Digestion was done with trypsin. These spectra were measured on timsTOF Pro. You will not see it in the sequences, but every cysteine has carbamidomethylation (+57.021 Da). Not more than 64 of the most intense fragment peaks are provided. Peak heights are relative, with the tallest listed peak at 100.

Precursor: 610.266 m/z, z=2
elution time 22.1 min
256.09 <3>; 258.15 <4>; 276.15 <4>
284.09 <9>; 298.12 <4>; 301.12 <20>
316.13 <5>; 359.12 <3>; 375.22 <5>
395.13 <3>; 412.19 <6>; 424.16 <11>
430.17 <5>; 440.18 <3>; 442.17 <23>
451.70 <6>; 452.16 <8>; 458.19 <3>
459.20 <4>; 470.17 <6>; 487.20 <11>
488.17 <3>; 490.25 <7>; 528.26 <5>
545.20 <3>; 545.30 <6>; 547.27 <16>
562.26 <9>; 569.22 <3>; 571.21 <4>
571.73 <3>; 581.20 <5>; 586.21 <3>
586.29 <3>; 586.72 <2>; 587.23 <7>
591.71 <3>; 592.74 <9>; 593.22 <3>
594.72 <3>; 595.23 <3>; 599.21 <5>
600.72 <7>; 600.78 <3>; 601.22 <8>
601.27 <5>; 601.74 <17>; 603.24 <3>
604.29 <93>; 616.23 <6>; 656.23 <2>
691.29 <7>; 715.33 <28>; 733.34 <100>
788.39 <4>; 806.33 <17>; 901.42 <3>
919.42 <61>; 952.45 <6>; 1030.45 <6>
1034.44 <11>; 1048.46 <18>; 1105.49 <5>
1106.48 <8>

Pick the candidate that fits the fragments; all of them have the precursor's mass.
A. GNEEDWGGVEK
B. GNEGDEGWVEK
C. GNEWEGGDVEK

Answer: C (GNEWEGGDVEK). The counts of b and y ions that match are 5 for A, 5 for B and 11 for C.

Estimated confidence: very high
Fragment ions: y2 at 276.15; y3 at 375.22; y4 at 490.25; y5 at 547.27; y6 at 604.29; y7 at 733.34; y8 at 919.42; y9 at 1048.46; b3 at 301.12; b4 at 487.20; b5 at 616.23; y2-H2O at 258.15; y6-H2O at 586.29; y7-H2O at 715.33; y8-H2O at 901.42; y8-NH3²⁺ at 451.70; y9-H2O at 1030.45; b3-NH3 at 284.09; b4-NH3 at 470.17; b5-NH3 at 599.21; b6-NH3 at 656.23; a4 at 459.20; internal-EW-H2O at 298.12; internal-EW at 316.13; internal-EGGD at 359.12